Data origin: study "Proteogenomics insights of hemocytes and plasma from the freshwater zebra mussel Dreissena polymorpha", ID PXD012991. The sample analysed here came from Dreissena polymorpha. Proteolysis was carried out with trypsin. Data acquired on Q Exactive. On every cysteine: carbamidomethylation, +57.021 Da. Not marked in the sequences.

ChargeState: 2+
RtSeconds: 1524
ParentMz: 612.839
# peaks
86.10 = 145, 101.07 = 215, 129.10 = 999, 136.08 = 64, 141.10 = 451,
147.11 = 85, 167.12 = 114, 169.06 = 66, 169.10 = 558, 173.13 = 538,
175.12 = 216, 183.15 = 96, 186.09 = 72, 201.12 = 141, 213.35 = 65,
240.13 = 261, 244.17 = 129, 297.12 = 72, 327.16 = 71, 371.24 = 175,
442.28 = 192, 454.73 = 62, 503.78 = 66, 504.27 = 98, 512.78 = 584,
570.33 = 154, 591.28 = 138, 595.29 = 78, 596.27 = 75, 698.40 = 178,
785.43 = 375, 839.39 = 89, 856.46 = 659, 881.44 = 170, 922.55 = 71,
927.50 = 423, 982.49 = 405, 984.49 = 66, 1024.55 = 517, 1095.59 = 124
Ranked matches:
1. TVPAASQQAPVR (0.99)
PTMs: none
Share of listed intensity explained: 65%
Bond coverage: 9 of 11
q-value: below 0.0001
From protein: Uncharacterized protein (DPMN_123942, A0A9D4JS11)
Protein positions: 366-377
Observed mass: 1223.663 Da
Order not fixed by the main ion series: T1-V2, P10-V11
Fragment matches: 101.07: imm(Q), 141.10: int PA-CO, 169.10: int PA, 173.13: a2, 175.12: y1, 201.12: b2, 240.13: int PAA, 327.16: int PAAS, 371.24: y3, 442.28: y4, 503.78: y10-H2O^2, 504.27: y10-NH3^2, 512.78: y10^2, 570.33: y5, 698.40: y6, 785.43: y7, 856.46: y8, 927.50: y9, 1024.55: y10